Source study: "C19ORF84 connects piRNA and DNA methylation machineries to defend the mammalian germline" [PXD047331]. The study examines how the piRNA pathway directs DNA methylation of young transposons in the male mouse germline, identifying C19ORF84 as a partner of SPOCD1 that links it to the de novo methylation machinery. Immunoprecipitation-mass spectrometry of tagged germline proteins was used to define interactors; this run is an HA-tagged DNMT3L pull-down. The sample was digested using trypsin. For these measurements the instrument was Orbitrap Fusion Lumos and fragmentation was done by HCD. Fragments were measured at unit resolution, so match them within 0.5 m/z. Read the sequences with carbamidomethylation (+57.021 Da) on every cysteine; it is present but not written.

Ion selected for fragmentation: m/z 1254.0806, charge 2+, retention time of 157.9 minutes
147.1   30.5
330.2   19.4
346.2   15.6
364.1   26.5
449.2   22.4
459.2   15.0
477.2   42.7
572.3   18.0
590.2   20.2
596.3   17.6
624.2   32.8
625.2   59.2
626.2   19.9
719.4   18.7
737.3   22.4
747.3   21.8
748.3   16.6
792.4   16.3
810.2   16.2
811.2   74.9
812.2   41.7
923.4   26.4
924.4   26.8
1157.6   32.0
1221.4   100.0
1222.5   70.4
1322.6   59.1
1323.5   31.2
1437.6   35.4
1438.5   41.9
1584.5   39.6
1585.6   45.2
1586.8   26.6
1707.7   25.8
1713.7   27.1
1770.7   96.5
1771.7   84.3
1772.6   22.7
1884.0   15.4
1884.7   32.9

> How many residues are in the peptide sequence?
21 residues in total.

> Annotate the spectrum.
y5+	625.2
y6+	811.2
y7+	924.4
y10+	1221.4
y11+	1322.6
y12+	1437.6
y13+	1584.5
y14+	1713.7
y15+	1770.7
y16+	1884.0
b3+	364.1
b4+	477.2
b5+	624.2
b6+	737.3
b8+	923.4
b3-H2O+	346.2
b4-H2O+	459.2
b6-H2O+	719.4
a4+	449.2
a5+	596.3
y5+ 13C	626.2
y6+ 13C	812.2
y10+ 13C	1222.5
y11+ 13C	1323.5
y13+ 13C	1585.6
y15+ 13C	1771.7

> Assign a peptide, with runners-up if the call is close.
FSEIFLGEFDTPEAIWSSEM[Oxidation]R (0.99)